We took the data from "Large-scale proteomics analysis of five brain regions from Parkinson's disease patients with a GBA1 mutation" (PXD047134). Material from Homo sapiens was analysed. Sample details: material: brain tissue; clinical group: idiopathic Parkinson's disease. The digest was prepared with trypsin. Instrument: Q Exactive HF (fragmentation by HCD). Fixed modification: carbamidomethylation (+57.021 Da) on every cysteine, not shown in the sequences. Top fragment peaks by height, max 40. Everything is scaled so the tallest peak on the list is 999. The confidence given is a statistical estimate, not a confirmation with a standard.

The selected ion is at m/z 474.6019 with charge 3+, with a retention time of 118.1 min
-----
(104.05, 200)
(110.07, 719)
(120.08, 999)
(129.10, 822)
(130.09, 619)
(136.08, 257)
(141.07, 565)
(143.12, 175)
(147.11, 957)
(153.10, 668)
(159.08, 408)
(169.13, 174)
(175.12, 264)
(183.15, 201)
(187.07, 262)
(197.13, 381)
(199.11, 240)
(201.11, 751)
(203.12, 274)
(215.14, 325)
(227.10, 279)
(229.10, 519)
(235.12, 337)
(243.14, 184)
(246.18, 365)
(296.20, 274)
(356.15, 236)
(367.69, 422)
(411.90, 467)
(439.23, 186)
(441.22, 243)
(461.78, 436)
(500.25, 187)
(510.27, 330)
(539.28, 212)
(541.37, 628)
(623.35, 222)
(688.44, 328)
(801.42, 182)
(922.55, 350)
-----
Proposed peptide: PMVTAPHFPVVVK
Confidence: 90%
Modified residues: none | Elemental formula: C68H108N16O15S | Calculated monoisotopic mass: 1420.7901 Da | Backbone bonds with an ion: 7 of 12 | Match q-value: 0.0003 | Protein: Synapsin-3 (SYN3, O14994) | Taxon: Homo sapiens | Order not fixed by the main ion series: P1-M2, V3-A5, P6-H7, P9-V10
Marked peaks:
-----
(104.05, 200) immonium M
(110.07, 719) immonium H
(120.08, 999) immonium F
(129.10, 822) y(1)-H2O
(130.09, 619) y(1)-NH3
(136.08, 257) n/a
(141.07, 565) n/a
(143.12, 175) n/a
(147.11, 957) y(1)
(153.10, 668) n/a
(159.08, 408) n/a
(169.13, 174) internal PV-CO
(175.12, 264) n/a
(183.15, 201) n/a
(187.07, 262) n/a
(197.13, 381) internal PV
(199.11, 240) n/a
(201.11, 751) a(2)
(203.12, 274) n/a
(215.14, 325) n/a
(227.10, 279) n/a
(229.10, 519) b(2)
(235.12, 337) internal PH
(243.14, 184) n/a
(246.18, 365) y(2)
(296.20, 274) internal PVV
(356.15, 236) n/a
(367.69, 422) b(7)²⁺
(411.90, 467) n/a
(439.23, 186) n/a
(441.22, 243) b(8)²⁺
(461.78, 436) y(8)²⁺
(500.25, 187) b(5)
(510.27, 330) n/a
(539.28, 212) b(10)²⁺
(541.37, 628) y(5)
(623.35, 222) n/a
(688.44, 328) y(6)
(801.42, 182) n/a
(922.55, 350) y(8)
-----